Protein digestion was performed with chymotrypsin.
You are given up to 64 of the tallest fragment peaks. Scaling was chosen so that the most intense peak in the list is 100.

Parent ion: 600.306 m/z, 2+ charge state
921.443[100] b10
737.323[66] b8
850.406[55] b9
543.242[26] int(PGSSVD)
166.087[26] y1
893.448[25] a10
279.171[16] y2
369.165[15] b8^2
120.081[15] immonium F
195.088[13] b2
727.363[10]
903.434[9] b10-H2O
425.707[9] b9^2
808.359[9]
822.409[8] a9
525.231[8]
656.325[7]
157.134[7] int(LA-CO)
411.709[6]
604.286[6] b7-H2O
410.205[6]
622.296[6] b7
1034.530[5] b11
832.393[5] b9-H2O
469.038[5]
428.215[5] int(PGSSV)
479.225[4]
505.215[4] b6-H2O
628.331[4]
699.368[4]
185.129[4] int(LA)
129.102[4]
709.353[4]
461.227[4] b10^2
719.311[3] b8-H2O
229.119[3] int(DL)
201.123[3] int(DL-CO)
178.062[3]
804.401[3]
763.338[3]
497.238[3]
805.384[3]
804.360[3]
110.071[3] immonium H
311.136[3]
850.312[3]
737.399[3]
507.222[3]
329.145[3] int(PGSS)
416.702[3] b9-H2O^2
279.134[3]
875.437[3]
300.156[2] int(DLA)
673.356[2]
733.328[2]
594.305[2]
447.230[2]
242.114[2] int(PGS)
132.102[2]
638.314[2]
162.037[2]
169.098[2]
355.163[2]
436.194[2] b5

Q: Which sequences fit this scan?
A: GHPGSSVDLAIF
Match probability: 99%

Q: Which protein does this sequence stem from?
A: Cytochrome c oxidase subunit 1 (ctc-1, P24893), residues 144 to 155 (not unique: other genes encoding it, 2).